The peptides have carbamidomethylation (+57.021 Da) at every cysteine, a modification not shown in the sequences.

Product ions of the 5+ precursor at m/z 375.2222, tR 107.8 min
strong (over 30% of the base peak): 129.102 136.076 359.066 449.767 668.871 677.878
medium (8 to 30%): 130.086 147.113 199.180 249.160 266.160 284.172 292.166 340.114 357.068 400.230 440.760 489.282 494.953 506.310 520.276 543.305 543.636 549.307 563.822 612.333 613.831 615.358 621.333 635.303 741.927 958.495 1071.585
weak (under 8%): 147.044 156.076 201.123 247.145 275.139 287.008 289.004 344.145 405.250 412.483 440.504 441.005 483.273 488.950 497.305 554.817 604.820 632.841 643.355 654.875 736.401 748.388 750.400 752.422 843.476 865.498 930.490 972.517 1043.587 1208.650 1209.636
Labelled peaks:
y1-H2O	129.102
y1-NH3	130.086
immonium Y	136.076
y1	147.113
a2	199.180
y2-H2O	266.160
y2	284.172
internal-YK	292.166
internal-LDD	344.145
y6^2+	400.230
internal-LYK	405.250
y7^2+	449.767
y12^3+	494.953
y8^2+	506.310
internal-YKLD	520.276
y13^3+	549.307
y9-H2O^2+	554.817
y9^2+	563.822
y10-H2O^2+	612.333
y10^2+	621.333
y5	643.355
y11-H2O^2+	668.871
y11^2+	677.878
y12^2+	741.927
Proposed sequence: ILYKLDDLVRPYVHK, 0.99
Monoisotopic mass: 1871.0669 Da | Intensity explained: 64% | Bonds covered: 11 of 14 | Protein: Splicing factor 3B subunit 1 (SF3B1, O75533) | Taxon: Homo sapiens

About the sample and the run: The sample was taken from Homo sapiens. Conditions of this sample: strain: HEK293T; material: cells. Digestion enzyme: trypsin. Which fragmentation method? HCD.